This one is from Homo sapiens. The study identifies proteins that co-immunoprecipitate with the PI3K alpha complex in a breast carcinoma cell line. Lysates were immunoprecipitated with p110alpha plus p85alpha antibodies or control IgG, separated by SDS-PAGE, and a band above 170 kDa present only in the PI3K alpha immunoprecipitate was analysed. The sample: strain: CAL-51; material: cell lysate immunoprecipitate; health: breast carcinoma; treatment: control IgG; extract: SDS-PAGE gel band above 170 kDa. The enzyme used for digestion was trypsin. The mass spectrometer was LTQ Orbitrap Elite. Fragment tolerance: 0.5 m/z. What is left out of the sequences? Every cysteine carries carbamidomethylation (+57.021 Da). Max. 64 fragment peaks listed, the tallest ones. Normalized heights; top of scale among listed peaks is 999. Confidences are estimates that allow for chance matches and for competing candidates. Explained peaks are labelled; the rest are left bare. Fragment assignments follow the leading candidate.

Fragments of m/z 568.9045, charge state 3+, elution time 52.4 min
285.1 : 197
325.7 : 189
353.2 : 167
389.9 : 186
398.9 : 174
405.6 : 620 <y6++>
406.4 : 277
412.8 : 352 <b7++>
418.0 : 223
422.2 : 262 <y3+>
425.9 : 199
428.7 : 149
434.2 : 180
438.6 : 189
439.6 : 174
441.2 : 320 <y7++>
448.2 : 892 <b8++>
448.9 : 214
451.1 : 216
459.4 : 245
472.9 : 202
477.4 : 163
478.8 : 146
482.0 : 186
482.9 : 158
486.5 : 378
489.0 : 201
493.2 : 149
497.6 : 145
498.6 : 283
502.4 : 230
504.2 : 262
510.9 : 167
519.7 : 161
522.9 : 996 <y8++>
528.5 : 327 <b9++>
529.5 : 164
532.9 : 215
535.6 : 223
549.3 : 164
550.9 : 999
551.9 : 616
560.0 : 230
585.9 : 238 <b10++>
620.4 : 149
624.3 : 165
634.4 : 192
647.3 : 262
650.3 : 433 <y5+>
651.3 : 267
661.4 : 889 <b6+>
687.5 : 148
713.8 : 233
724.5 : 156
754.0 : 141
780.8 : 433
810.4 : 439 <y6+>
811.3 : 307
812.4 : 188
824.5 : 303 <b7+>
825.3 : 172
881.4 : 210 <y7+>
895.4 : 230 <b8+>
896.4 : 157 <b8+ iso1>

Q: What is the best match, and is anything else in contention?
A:
1. KTENGMYACDLCDK (99%)

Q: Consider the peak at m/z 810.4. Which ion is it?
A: That's y6+ at m/z 810.4, in other words the last 6 residues (CDLCDK), charge 1+.

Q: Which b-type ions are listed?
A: b6, b7, b8, b9 and b10.

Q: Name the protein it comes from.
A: Zinc finger E-box-binding homeobox 1 (ZEB1, P37275), residues 898 to 911.